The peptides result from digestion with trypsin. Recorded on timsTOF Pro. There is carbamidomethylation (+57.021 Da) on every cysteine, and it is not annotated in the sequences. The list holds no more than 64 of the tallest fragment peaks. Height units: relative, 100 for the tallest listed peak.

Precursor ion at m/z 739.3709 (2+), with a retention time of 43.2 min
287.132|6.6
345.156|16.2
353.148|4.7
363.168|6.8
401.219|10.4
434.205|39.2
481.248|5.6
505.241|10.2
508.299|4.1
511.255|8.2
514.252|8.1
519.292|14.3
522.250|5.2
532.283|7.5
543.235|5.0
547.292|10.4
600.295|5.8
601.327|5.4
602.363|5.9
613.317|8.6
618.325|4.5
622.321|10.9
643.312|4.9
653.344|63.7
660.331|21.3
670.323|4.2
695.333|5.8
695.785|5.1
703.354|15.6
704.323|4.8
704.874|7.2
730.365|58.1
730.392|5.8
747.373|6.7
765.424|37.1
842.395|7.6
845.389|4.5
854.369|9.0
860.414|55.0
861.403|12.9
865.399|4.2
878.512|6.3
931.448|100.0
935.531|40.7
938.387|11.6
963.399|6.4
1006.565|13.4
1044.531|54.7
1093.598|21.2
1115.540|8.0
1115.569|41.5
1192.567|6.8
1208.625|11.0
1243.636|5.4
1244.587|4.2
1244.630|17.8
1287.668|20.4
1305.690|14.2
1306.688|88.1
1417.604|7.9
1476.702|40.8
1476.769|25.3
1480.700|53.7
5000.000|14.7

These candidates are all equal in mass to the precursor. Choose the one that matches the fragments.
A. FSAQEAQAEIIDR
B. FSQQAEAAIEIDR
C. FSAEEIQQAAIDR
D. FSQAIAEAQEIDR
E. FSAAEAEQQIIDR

Best fit: D
Per candidate, the matched b and y ions number 4 for A, 5 for B, 3 for C, 13 for D and 2 for E.

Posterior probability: 0.99
Fragment annotation: y8 (931.45), parent-H2O²⁺ (730.37), y7 (860.41), y9 (1044.53), y10 (1115.57), b4 (434.21), y5 (660.33), b3-H2O (345.16), a5 (519.29), y11²⁺ (622.32), b5 (547.29), y11-H2O²⁺ (613.32), y4-H2O (514.25), y7-H2O (842.40), y4 (532.28), b3 (363.17), b7 (747.37), y11 (1243.64), y5-NH3 (643.31), b6 (618.33)